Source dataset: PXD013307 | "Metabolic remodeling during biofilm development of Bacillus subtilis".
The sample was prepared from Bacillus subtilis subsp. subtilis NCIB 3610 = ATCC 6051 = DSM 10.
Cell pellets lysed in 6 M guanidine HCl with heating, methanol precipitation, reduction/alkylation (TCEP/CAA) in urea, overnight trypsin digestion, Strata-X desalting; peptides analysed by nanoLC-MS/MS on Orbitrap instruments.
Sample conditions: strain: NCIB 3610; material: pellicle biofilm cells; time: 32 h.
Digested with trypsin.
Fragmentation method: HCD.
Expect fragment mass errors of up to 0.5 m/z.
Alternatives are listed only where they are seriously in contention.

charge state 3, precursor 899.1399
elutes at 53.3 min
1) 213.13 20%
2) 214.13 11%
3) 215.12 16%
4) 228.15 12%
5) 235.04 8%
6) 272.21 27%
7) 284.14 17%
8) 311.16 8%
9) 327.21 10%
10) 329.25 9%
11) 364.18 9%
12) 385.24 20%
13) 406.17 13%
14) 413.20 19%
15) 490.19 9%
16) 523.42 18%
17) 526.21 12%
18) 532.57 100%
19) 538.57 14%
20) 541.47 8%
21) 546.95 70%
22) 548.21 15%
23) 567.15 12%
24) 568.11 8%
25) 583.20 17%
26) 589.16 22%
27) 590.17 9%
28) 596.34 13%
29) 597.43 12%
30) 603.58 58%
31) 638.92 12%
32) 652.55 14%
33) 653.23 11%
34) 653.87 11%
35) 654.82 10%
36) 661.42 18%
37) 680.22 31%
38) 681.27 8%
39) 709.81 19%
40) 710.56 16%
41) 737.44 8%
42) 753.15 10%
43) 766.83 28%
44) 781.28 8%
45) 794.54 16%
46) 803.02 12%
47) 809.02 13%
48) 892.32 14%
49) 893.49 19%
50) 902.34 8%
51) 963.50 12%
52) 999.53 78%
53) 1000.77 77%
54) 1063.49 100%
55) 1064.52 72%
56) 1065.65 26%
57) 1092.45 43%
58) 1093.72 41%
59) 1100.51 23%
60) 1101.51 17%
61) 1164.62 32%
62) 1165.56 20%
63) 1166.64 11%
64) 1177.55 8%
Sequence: PPKEDLPDAEIVNLTPGTM[Oxidation]LYLPR - 95%
Mods: oxidation on M19
Theoretical neutral mass: 2694.3939 Da
Precursor error: +1.5 ppm
Matched intensity: 56%
Backbone bonds with an ion: 14 of 23
Source protein: Uncharacterized protein YxbC (yxbC, P46327)
Protein's organism: Bacillus subtilis
Observed mass: 2694.398 Da
Cleavage: one end was not made by the enzyme
Order taken from the database: P1-D5, P7-D8, P16-M19, P23-R24
Peak assignments: 272.21 y2, 284.14 b5 2+, 385.24 y3, 532.57 y9 2+, 546.95 b10 2+, 548.21 y4, 567.15 b5, 603.58 b11 2+, 653.23 b12 2+, 661.42 y5, 680.22 b6, 681.27 b6 isotope, 709.81 b13 2+, 766.83 b14 2+, 902.34 y16 2+, 963.50 b9, 999.53 y18-H2O 2+, 1063.49 y9, 1064.52 y9 isotope, 1092.45 b10, 1164.62 y10, 1165.56 y10 isotope, 1177.55 a11